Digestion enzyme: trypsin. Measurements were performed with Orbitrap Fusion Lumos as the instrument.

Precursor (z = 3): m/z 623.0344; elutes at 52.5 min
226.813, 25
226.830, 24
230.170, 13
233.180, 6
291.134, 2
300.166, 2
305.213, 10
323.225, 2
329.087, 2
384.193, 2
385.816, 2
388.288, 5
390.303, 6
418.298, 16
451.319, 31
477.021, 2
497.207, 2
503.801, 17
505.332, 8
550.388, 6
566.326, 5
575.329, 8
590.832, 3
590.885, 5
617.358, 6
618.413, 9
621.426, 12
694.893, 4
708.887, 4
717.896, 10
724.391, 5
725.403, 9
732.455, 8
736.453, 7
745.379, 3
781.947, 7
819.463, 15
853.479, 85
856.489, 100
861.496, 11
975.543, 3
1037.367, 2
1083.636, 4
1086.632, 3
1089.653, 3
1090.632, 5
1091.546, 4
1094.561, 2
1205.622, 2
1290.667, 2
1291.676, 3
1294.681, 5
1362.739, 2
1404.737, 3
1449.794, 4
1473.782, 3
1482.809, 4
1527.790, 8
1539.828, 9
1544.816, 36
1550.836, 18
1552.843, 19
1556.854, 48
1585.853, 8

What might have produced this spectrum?
(+304.21)-ISLNENRDAVK(+304.21)
Probability correct: 99%

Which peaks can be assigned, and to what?
305.213 whole tag, 390.303 a1, 418.298 b1, 451.319 y1, 503.801 y6²⁺, 505.332 b2, 550.388 y2, 566.326 b7²⁺, 617.358 p-NH3³⁺, 618.413 b3, 621.426 y3, 708.887 b10²⁺, 725.403 y10²⁺, 732.455 b4, 736.453 y4, 861.496 b5, 975.543 b6, 1449.794 y10

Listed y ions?
y1, y2, y3, y4, y6 and y10.

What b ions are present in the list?
b1, b2, b3, b4, b5, b6, b7 and b10.